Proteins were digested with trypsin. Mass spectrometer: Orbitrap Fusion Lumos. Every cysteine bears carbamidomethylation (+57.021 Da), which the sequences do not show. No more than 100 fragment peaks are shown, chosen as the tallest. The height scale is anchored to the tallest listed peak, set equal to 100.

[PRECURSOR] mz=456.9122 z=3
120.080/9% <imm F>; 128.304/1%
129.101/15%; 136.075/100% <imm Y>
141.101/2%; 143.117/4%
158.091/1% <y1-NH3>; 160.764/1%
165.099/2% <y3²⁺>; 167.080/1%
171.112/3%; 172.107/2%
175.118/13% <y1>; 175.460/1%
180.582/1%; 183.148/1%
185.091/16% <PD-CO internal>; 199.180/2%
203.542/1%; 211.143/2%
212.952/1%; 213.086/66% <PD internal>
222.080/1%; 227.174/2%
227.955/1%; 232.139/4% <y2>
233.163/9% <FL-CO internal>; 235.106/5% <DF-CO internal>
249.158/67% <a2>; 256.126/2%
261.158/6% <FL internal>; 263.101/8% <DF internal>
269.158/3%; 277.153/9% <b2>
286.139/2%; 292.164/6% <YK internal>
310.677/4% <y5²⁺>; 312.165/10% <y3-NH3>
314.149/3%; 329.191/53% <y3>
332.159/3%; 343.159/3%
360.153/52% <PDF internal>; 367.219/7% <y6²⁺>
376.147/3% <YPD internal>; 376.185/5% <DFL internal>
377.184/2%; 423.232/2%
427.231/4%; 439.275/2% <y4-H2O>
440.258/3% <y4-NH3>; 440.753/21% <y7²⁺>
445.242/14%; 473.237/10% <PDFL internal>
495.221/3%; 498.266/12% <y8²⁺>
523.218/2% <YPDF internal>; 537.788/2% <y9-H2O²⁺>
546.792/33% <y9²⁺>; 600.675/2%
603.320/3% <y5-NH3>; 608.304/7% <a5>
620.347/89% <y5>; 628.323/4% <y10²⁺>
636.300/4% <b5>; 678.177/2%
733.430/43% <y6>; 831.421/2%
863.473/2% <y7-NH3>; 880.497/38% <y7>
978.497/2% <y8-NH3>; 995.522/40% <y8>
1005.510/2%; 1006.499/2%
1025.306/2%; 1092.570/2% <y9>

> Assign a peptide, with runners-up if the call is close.
IYPDFLYKPGR - 99%

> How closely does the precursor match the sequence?
Calculated m/z 456.9152 implies an error of -6.6 ppm.

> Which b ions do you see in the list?
b2 and b5.

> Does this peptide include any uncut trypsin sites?
No missed cleavages.